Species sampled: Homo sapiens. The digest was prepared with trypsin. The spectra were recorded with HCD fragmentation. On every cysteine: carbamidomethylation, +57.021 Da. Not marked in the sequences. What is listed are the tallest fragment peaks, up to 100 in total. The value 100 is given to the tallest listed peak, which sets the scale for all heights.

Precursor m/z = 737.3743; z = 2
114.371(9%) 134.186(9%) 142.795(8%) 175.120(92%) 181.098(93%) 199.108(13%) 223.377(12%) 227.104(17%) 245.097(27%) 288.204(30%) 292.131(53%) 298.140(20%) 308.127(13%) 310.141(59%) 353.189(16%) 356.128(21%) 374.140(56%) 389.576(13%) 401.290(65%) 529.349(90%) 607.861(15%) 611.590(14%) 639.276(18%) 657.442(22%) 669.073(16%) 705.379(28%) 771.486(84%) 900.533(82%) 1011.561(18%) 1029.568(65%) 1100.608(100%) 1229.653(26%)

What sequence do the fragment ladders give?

The uncharged mass of the precursor at m/z 737.3743 (2+) is 1472.734 Da.

y ladder (C-terminus first), start = water + proton (19.018):
y1 175.120: +156.102 = R
y2 288.204: +113.084 = L/I
y3 401.290: +113.086 = L/I
y4 529.349: +128.059 = Q
y5 657.442: +128.093 = K
y6 771.486: +114.044 = N
y7 900.533: +129.047 = E
y8 1029.568: +129.035 = E
y9 1100.608: +71.040 = A
y10 1229.653: +129.045 = E
Last y ion to MH+: 244.09 = a gap that could be D + E, or M(+15.99) + P

b series, reading in from the N-terminus, initial value a proton (1.007):
b2 245.097: +244.090 = a gap that could be M(+15.99) + P
b3 374.140: +129.043 = E

Result: (244.090 Da)EAEENKQLLR, incomplete where a mass is shown. Mass does not tell L from I, so L stands for either.

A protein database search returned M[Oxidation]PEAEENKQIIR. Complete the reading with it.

244.090 Da is M[Oxidation]P, whose residues add up to 244.088.
Peptide mass: 1472.729 Da (calculated).

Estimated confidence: 0.99
Ions assigned: 175.120 [y1]; 181.098 [b2-CH4SO]; 199.108 [internal-PE-CO]; 227.104 [internal-PE]; 245.097 [b2]; 288.204 [y2]; 298.140 [internal-PEA]; 310.141 [b3-CH4SO]; 356.128 [b3-H2O]; 374.140 [b3]; 401.290 [y3]; 529.349 [y4]; 657.442 [y5]; 705.379 [parent-CH4SO(2+)]; 771.486 [y6]; 900.533 [y7]; 1011.561 [y8-H2O]; 1029.568 [y8]; 1100.608 [y9]; 1229.653 [y10]